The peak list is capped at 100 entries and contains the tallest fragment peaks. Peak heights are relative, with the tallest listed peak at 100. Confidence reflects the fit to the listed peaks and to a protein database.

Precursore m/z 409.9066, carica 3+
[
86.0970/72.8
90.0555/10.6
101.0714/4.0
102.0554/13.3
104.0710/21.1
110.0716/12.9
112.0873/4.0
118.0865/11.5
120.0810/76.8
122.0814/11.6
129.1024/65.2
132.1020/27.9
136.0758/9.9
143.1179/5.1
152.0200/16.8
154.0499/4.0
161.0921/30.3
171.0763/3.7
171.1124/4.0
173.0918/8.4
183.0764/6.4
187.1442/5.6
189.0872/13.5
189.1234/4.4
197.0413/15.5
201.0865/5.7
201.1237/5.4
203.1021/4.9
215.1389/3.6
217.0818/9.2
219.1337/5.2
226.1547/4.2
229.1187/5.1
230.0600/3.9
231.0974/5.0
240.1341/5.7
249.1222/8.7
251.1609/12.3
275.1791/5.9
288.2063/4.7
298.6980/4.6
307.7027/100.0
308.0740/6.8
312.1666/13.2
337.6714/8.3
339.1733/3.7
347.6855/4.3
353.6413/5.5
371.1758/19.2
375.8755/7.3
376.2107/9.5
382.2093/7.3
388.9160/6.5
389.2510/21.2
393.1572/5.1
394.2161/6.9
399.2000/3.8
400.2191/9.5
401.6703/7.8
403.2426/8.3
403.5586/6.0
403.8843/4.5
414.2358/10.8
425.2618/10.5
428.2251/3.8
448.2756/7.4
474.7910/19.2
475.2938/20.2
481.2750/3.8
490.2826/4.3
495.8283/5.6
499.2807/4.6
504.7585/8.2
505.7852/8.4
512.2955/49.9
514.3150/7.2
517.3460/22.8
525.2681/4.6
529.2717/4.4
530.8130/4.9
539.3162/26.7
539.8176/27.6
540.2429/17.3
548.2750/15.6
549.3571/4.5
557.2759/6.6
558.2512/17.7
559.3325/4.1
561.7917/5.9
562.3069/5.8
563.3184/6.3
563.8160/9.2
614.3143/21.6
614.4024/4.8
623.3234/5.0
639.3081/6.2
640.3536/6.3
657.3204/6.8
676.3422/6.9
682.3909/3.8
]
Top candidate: AEKAVDPKTRL
Certainty: 0.99
Mods: none; Chemical formula: C53H94N16O17; Calculated monoisotopic mass: 1226.6983 Da; Mass error: -0.3 ppm; Intensity explained: 29%; Backbone bonds with an ion: 7 of 10; Residues whose order the peaks leave open: A1-E2, K3-A4, V5-D6
Fragment annotation:
86.0970  imm. L/I
102.0554  imm. E
112.0873  imm. R-NH3
132.1020  y1
173.0918  a2
183.0764  b2-H2O
201.0865  b2
288.2063  y2
298.6980  y5-H2O²⁺
307.7027  y5²⁺
382.2093  b4-H2O
389.2510  y3
400.2191  b4
414.2358  int. KAVD
481.2750  b5-H2O
514.3150  y9²⁺
517.3460  y4
614.3143  b6
614.4024  y5

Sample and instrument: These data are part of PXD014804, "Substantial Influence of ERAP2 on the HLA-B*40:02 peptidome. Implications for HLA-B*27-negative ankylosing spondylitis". Source organism: Homo sapiens. Sample details: strain: HMy2.C1R transfected with HLA-B*40:02; material: B lymphoblastoid cells; extract: HLA class I-bound peptides (W6/32 immunoaffinity, acid elution). Digestion: none; peptides measured without protease treatment. Setup: Q Exactive, HCD.